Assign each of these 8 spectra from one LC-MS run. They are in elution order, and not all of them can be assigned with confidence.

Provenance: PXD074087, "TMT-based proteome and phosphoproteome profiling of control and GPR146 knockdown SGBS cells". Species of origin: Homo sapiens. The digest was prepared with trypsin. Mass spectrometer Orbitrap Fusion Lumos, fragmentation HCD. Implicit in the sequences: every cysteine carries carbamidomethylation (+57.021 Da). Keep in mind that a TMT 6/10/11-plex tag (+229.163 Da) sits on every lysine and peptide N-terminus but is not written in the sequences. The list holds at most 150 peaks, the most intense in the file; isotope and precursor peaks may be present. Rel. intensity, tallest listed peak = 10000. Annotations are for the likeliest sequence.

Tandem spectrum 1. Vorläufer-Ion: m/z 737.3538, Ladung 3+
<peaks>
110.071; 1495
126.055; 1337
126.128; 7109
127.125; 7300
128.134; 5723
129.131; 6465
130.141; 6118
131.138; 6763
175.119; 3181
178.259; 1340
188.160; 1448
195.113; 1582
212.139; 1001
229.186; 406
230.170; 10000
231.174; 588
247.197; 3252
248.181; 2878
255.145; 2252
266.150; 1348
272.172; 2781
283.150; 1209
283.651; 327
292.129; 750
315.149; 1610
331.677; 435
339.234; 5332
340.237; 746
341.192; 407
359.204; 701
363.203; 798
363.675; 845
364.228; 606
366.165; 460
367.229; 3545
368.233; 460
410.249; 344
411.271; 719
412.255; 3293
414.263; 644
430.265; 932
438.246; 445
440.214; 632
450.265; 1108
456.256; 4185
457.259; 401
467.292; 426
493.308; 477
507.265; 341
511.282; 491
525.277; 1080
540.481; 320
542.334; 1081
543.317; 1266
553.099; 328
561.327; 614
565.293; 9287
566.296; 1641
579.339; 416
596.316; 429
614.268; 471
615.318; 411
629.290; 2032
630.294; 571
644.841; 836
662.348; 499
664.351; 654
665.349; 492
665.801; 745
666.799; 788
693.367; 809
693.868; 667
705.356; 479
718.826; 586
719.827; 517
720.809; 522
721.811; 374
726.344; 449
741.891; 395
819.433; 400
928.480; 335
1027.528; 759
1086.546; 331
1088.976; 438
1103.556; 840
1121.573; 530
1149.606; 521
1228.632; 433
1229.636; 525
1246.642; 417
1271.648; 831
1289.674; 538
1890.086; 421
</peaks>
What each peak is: y1 +R 175.12; y2 +P 272.17; y3 +S 359.20; y4 +P 456.26; b1 +H 367.23; b3 +M[+15.9949]D 629.29; b3++ 315.15; b4 +P 726.34; b4++ 363.68; y2-NH3 255.15; y3-H2O 341.19; y4-H2O 438.25; y5-H3PO4 525.28; y11-H3PO4++ 596.32; y12-H3PO4++ 644.84; y13-H3PO4++ 693.37; y14-H3PO4++ 741.89; b2-CH4SO 450.27; b3-CH4SO 565.29; b4-CH4SO 662.35; a1 339.23; internal PPA 266.15; internal PPPA 363.20; internal PVQD 440.21; imm H 110.07; tag ion 230.17; reporter 126.13; reporter 127.13; reporter 128.13; reporter 129.13; reporter 130.14; reporter 131.14; tag ion 13C 231.17; a1 13C 340.24; b1 13C 368.23; y4 13C 457.26; b3-CH4SO 13C 566.30; b3 13C 630.29; y13-H3PO4++ 13C 693.87
Match: HM[+15.9949]DPPPAPVQDRS[+79.9663]PSPR as its M+1 isotope
Est. probability: 0.98
Monoisotopic mass: 2208.0350 Da | Protein match: Microtubule-associated protein 1B (MAP1B, P46821)

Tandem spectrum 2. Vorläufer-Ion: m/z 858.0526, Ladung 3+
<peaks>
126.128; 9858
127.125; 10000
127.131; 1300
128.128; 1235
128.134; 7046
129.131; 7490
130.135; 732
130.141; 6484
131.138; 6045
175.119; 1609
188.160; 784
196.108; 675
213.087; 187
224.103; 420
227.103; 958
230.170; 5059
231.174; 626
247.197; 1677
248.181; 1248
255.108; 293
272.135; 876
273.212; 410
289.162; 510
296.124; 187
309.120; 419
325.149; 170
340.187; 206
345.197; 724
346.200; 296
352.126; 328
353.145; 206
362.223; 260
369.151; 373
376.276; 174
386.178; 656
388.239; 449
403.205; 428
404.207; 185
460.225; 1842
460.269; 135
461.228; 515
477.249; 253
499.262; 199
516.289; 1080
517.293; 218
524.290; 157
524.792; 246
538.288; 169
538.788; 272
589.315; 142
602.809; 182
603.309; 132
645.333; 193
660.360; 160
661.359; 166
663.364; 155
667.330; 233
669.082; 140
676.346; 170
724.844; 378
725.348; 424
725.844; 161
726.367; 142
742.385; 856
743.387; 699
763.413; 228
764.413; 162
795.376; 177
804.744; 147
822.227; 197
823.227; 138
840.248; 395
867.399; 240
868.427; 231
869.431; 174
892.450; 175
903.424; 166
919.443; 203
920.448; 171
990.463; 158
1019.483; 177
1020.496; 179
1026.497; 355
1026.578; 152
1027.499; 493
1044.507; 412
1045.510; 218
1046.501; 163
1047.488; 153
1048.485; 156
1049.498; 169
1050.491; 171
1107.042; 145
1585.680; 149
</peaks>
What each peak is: y1 +R 175.12; y2 +N 289.16; y3 +N 403.21; y4 +L 516.29; y5 +Q[+0.9840] 645.33; y6 +P 742.39; b1 +D 345.20; b2 +D 460.23; b5++ +KEE 538.29; b6++ +E 602.81; b7++ +E 667.33; b8++ +D 724.84; y2-NH3 272.14; y3-NH3 386.18; y4-NH3 499.26; y8-H2O 868.43; y10-H3PO4 1026.50; internal PQ[+0.9840]L 340.19; tag ion 230.17; reporter 126.13; reporter 127.13; reporter 127.13; reporter 128.13; reporter 128.13; reporter 129.13; reporter 130.14; reporter 130.14; reporter 131.14; tag ion 13C 231.17; b1 13C 346.20; y3 13C 404.21; b2 13C 461.23; y4 13C 517.29; b6++ 13C 603.31; b8++ 13C 725.35; b8++ 13C2 725.84; y6 13C 743.39; y8-H2O 13C 869.43
Match: DDKEEEEDGT[+79.9663]GSPQ[+0.9840]LNNR
Est. probability: 0.90
Monoisotopic mass: 2571.1379 Da | Protein match: Beta-arrestin-1 (ARRB1, P49407)

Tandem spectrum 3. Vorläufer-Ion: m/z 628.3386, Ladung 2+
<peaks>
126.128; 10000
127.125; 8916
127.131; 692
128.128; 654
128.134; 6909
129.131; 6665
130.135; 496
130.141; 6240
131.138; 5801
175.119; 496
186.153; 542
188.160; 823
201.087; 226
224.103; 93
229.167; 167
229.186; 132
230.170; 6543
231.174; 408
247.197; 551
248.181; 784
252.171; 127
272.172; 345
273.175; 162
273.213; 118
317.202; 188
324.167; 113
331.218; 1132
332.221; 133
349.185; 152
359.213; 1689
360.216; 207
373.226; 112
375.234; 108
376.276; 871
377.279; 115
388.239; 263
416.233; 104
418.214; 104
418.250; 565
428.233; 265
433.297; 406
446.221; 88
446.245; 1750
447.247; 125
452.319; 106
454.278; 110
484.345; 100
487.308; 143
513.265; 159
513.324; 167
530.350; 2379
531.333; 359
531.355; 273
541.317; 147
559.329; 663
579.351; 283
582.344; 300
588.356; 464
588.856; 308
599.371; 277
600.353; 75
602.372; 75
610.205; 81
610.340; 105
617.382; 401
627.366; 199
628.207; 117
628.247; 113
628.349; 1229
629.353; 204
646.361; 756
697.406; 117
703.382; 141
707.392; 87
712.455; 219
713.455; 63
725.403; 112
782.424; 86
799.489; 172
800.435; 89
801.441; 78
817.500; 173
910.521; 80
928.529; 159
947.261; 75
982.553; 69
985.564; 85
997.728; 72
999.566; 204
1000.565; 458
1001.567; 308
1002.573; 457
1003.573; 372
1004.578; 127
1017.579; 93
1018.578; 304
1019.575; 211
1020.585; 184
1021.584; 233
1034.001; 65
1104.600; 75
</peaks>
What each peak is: y1 +K 376.28; y2 +G 433.30; y3 +P 530.35; b1 +E 359.21; b2 +S 446.25; b3 +L 559.33; y3-NH3 513.32; y4-H3PO4 599.37; y5-H3PO4 712.46; y6-H3PO4 799.49; b2-H2O 428.23; b3-H2O 541.32; b5-H3PO4 725.40; b6-H3PO4 782.42; a1 331.22; a2 418.25; a3 531.33; p-H3PO4++ 579.35; tag ion 230.17; reporter 126.13; reporter 127.13; reporter 127.13; reporter 128.13; reporter 128.13; reporter 129.13; reporter 130.14; reporter 130.14; reporter 131.14; tag ion 13C 231.17; a1 13C 332.22; b1 13C 360.22; y1 13C 377.28; b2 13C 447.25; y3 13C 531.36; y5-H3PO4 13C 713.46
Match: ESLS[+79.9663]PGK
Est. probability: 0.98
Monoisotopic mass: 1254.6627 Da | Protein match: Nexilin (NEXN, Q0ZGT2)

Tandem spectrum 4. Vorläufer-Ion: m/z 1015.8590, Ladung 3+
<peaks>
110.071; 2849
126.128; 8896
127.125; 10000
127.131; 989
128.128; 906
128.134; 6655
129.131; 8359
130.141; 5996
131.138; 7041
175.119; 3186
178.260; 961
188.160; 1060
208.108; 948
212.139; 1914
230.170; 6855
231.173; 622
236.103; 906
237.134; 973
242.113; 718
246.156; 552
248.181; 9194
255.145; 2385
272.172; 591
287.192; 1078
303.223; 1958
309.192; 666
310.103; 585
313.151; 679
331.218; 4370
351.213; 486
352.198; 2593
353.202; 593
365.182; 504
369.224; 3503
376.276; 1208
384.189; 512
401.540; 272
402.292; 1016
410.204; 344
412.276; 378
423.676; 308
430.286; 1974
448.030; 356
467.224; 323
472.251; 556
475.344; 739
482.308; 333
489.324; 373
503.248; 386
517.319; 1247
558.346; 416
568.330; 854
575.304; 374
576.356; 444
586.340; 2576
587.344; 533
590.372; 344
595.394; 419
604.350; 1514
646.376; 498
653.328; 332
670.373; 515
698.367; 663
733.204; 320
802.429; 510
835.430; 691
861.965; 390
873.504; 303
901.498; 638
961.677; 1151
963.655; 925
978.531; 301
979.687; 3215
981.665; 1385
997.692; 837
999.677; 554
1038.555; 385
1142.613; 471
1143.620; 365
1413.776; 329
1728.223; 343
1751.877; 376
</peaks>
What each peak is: y1 +R 175.12; y2 +P 272.17; y3 +P 369.22; y4 +I 482.31; y5 +I 595.39; y11 1142.61; y14 +ATV 1413.78; b1 +T 331.22; b2 +V 430.29; b3 +S 517.32; b4 +S 604.35; y2-NH3 255.15; y3-H2O 351.21; y3-NH3 352.20; y10-NH3 1038.56; b2-H2O 412.28; b4-H2O 586.34; a1 303.22; a2 402.29; a3 489.32; a4 576.36; internal PGS 242.11; internal PGSA 313.15; internal PGSAA 384.19; tag ion 230.17; reporter 126.13; reporter 127.13; reporter 127.13; reporter 128.13; reporter 128.13; reporter 129.13; reporter 130.14; reporter 131.14; tag ion 13C 231.17; y3-NH3 13C 353.20; b4-H2O 13C 587.34; y11 13C 1143.62
Match: TVSSPPTS[+79.9663]PRPGSAATVSASTSNIIPPR as its M+1 isotope
Est. probability: 0.45
Lower-ranked matches: TVSSPPT[+79.9663]SPRPGSAATVSASTSNIIPPR as its M+1 isotope (0.15); TVSSPPTSPRPGS[+79.9663]AATVSASTSNIIPPR as its M+1 isotope (0.15); TVSS[+79.9663]PPTSPRPGSAATVSASTSNIIPPR as its M+1 isotope (0.05)
The doubt is over which residue is modified.
Protein match: Signal recognition particle subunit SRP72 (SRP72, O76094)

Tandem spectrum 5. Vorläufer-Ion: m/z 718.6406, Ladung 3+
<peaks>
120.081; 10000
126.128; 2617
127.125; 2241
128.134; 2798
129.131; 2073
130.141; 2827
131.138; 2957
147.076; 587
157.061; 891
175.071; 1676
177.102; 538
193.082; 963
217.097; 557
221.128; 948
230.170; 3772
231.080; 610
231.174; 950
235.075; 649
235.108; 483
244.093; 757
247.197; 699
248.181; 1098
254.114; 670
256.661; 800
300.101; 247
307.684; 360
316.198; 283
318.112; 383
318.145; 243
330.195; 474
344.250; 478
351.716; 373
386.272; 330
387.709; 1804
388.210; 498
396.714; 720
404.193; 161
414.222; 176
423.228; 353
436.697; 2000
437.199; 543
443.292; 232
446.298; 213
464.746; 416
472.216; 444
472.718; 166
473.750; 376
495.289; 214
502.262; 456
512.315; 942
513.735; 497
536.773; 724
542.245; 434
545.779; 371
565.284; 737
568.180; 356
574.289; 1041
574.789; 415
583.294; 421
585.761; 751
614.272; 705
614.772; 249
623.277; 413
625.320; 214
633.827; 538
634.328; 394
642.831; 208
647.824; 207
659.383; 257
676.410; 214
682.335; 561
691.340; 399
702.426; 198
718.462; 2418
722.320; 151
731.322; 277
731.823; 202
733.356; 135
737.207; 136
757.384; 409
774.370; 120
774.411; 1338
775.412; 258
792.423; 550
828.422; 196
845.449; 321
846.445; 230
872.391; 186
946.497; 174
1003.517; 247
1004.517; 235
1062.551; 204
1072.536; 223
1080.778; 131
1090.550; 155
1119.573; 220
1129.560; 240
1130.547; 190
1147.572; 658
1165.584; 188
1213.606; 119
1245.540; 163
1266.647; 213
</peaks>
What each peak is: y2 +SS 193.08; b1 +R 386.27; b2 +G 443.29; b5 +S[+79.9663]FD 872.39; b5++ 436.70; b6++ +A 472.22; b10 1245.54; b10++ 623.28; y2-H2O 175.07; b3-H3PO4 512.32; b3-H3PO4++ 256.66; b4-H3PO4 659.38; b4-H3PO4++ 330.20; b5-H3PO4 774.41; b5-H3PO4++ 387.71; b6-H3PO4 845.45; b6-H3PO4++ 423.23; b7-H3PO4 946.50; b7-H3PO4++ 473.75; b7-H2O++ 513.74; b8-H3PO4 1003.52; b8-H3PO4++ 502.26; b8-H2O++ 542.25; b9-H3PO4 1090.55; b9-H3PO4++ 545.78; b9-H2O++ 585.76; b10-H3PO4 1147.57; b10-H3PO4++ 574.29; b10-H2O++ 614.27; b11-H3PO4++ 647.82; b12-H3PO4++ 691.34; b12-H2O++ 731.32; internal FS-H2O 217.10; internal SM[+15.9949] 235.08; internal FS 235.11; imm F 120.08; tag ion 230.17; reporter 126.13; reporter 127.13; reporter 128.13; reporter 129.13; reporter 130.14; reporter 131.14; tag ion 13C 231.17; b5-H3PO4++ 13C 388.21; b5++ 13C 437.20; b6++ 13C 472.72; b10-H3PO4++ 13C 574.79; b10-H2O++ 13C 614.77; b12-H2O++ 13C 731.82; b5-H3PO4 13C 775.41; b6-H3PO4 13C 846.45; b8-H3PO4 13C 1004.52
Match: RGS[+79.9663]FDATGSGFSM[+15.9949]TFSSS
Est. probability: 0.99
Monoisotopic mass: 2152.8976 Da | Protein match: Plectin (PLEC, Q15149)

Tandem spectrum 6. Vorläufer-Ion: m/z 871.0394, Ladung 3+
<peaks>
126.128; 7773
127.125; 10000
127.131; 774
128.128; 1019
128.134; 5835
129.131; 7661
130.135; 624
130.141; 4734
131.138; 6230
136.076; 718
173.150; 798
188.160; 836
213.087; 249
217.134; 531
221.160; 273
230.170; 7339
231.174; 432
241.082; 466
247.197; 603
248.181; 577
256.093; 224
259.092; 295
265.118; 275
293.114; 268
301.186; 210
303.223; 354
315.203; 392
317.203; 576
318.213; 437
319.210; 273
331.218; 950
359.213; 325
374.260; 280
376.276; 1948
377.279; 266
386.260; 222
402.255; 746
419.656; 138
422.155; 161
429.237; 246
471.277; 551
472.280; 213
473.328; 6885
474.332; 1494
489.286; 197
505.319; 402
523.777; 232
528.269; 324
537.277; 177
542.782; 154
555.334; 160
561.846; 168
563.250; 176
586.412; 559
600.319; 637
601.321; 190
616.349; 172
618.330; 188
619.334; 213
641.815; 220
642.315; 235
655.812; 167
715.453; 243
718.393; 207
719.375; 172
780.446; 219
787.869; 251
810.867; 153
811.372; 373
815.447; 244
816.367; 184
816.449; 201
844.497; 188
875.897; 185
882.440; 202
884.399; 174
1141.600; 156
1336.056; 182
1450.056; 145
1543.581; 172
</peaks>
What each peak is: y1 +K 376.28; y2 +P 473.33; y3 +I 586.41; y4 +E 715.45; y5 +E 844.50; b1 +T 331.22; b2 +A 402.26; b3 +S 489.29; b4 +E 618.33; b5 +T 719.38; b3-H2O 471.28; b4-H2O 600.32; b6-H2O++ 429.24; b8-H3PO4++ 537.28; a1 303.22; a2 374.26; internal EE-H2O 241.08; internal EE 259.09; imm Y 136.08; tag ion 230.17; reporter 126.13; reporter 127.13; reporter 127.13; reporter 128.13; reporter 128.13; reporter 129.13; reporter 130.14; reporter 130.14; reporter 131.14; tag ion 13C 231.17; y1 13C 377.28; b3-H2O 13C 472.28; y2 13C 474.33; b4-H2O 13C 601.32
Match: TASETRS[+79.9663]EGS[+79.9663]EY[+79.9663]EEIPK
Est. probability: 0.50
Lower-ranked matches: TASET[+79.9663]RSEGS[+79.9663]EY[+79.9663]EEIPK (0.30)
The doubt is over which residue is modified.

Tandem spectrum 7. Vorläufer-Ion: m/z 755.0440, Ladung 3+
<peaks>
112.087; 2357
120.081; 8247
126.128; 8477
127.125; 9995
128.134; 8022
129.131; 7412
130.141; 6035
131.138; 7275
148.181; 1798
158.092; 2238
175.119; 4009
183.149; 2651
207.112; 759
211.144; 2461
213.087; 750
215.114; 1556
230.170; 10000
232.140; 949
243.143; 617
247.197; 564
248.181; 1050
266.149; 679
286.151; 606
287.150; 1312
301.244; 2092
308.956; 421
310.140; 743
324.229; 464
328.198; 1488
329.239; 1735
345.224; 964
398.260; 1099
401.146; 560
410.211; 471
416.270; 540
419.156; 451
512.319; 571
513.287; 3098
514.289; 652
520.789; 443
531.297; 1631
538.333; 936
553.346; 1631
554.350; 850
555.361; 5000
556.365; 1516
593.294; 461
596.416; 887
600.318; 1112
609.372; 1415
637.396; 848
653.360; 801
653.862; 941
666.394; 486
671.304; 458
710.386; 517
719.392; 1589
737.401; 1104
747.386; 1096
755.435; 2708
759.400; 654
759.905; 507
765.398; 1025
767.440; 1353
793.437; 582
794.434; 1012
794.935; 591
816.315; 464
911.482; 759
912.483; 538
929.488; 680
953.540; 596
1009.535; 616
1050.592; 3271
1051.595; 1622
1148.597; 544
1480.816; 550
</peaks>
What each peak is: y1 +R 175.12; y2 +G 232.14; y3 +L 345.22; y5 +PI 555.36; b1 +V 329.24; b2 +S 416.27; b3 +D 531.30; b5 +SF 765.40; y1-NH3 158.09; y2-NH3 215.11; y3-NH3 328.20; y5-NH3 538.33; y6-H2O 666.39; y7-CH4SO 767.44; b2-H2O 398.26; b3-H2O 513.29; b4-H2O 600.32; b5-H2O 747.39; b8-NH3 1148.60; a1 301.24; a5 737.40; internal PI-CO 183.15; internal PI 211.14; internal PIL 324.23; imm R-NH3 112.09; imm F 120.08; tag ion 230.17; reporter 126.13; reporter 127.13; reporter 128.13; reporter 129.13; reporter 130.14; reporter 131.14; b3-H2O 13C 514.29; y5 13C 556.37
Match: VSDSFFRPS[+79.9663]VM[+15.9949]EPILGR as its M+1 isotope
Est. probability: 0.80
Lower-ranked matches: VSDS[+79.9663]FFRPSVM[+15.9949]EPILGR as its M+1 isotope (0.15)
The doubt is over which residue is modified.
Protein match: Perilipin-1 (PLIN1, O60240)

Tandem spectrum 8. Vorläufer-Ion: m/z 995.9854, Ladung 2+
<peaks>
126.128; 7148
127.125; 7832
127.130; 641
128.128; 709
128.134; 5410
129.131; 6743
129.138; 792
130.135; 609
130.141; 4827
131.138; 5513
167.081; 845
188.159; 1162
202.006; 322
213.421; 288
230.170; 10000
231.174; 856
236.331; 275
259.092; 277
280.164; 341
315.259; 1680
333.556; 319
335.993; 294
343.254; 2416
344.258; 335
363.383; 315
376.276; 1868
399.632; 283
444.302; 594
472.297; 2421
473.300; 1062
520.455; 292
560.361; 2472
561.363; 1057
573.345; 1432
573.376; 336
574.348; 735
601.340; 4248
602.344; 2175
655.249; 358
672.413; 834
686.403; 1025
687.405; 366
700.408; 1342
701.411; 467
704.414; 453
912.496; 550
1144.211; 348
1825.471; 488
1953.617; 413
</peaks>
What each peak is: y1 +K 376.28; y3 +PS 560.36; b1 +I 343.25; b2 +E 472.30; b3 +E 601.34; b4 +V 700.41; y5-H3PO4 686.40; y7-H3PO4 912.50; a1 315.26; a2 444.30; a3 573.35; a4 672.41; internal EE 259.09; tag ion 230.17; reporter 126.13; reporter 127.13; reporter 127.13; reporter 128.13; reporter 128.13; reporter 129.13; reporter 129.14; reporter 130.14; reporter 130.14; reporter 131.14; tag ion 13C 231.17; b1 13C 344.26; b2 13C 473.30; y3 13C 561.36; a3 13C 574.35; b3 13C 602.34; y5-H3PO4 13C 687.41; b4 13C 701.41
Match: IEEVLS[+79.9663]PEGS[+79.9663]PSK as its M+1 isotope
Est. probability: 0.95
Monoisotopic mass: 1988.9515 Da | Protein match: Gamma-adducin (ADD3, Q9UEY8)